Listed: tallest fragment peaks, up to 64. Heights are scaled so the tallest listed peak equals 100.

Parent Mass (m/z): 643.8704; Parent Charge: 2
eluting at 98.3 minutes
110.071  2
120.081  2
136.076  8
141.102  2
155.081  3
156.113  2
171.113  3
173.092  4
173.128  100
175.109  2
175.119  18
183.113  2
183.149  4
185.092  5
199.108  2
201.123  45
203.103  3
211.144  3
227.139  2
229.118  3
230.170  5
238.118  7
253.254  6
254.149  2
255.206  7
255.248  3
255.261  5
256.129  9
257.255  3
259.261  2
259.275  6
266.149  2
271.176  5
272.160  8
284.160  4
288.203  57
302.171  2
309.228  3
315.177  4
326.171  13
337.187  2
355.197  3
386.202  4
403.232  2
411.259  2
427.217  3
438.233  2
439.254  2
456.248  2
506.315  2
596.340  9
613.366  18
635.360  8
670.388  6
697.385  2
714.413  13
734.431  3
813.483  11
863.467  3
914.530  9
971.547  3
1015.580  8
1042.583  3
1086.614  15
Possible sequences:
* TVATTVTPLDLR | 99%
Formula: C56H99N15O19 | Calculated monoisotopic mass: 1285.7242 Da | Precursor error: +1.6 ppm | Matched intensity: 80% | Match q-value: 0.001
Peaks accounted for:
110.071  2 "?"
120.081  2 "?"
136.076  8 "?"
141.102  2 "?"
155.081  3 "int(AT-H2O)"
156.113  2 "?"
171.113  3 "int(VA)"
173.092  4 "int(AT)"
173.128  100 "a_2"
175.109  2 "int(TT-CO)"
175.119  18 "y_1"
183.113  2 "b_2-H2O"
183.149  4 "int(PL-CO)"
185.092  5 "int(TT-H2O)"
199.108  2 "int(TP)"
201.123  45 "b_2"
203.103  3 "int(TT)"
211.144  3 "int(PL)"
227.139  2 "?"
229.118  3 "int(LD)"
230.170  5 "?"
238.118  7 "?"
253.254  6 "?"
254.149  2 "b_3-H2O"
255.206  7 "?"
255.248  3 "?"
255.261  5 "?"
256.129  9 "?"
257.255  3 "?"
259.261  2 "?"
259.275  6 "?"
266.149  2 "?"
271.176  5 "y_2-NH3"
272.160  8 "b_3"
284.160  4 "int(TTV-H2O)"
288.203  57 "y_2"
302.171  2 "int(TTV)"
309.228  3 "?"
315.177  4 "?"
326.171  13 "int(PLD)"
337.187  2 "?"
355.197  3 "b_4-H2O"
386.202  4 "y_3-NH3"
403.232  2 "y_3"
411.259  2 "int(VTPL)"
427.217  3 "int(TPLD)"
438.233  2 "?"
439.254  2 "int(PLDL)"
456.248  2 "b_5-H2O"
506.315  2 "?"
596.340  9 "y_5-NH3"
613.366  18 "y_5"
635.360  8 "precursor-NH3²⁺"
670.388  6 "?"
697.385  2 "y_6-NH3"
714.413  13 "y_6"
734.431  3 "?"
813.483  11 "y_7"
863.467  3 "?"
914.530  9 "y_8"
971.547  3 "?"
1015.580  8 "y_9"
1042.583  3 "?"
1086.614  15 "y_10"

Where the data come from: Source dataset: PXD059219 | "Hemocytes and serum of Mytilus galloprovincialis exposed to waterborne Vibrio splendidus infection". Source species: Mytilus galloprovincialis. Experimental condition: run type: fraction series; material: hemocytes; tmt mix: 5 control and 5 Vibrio splendidus infected pools; fraction: high pH fraction 3. Cleavage enzyme: trypsin. The mass spectrometer was LTQ Orbitrap Elite.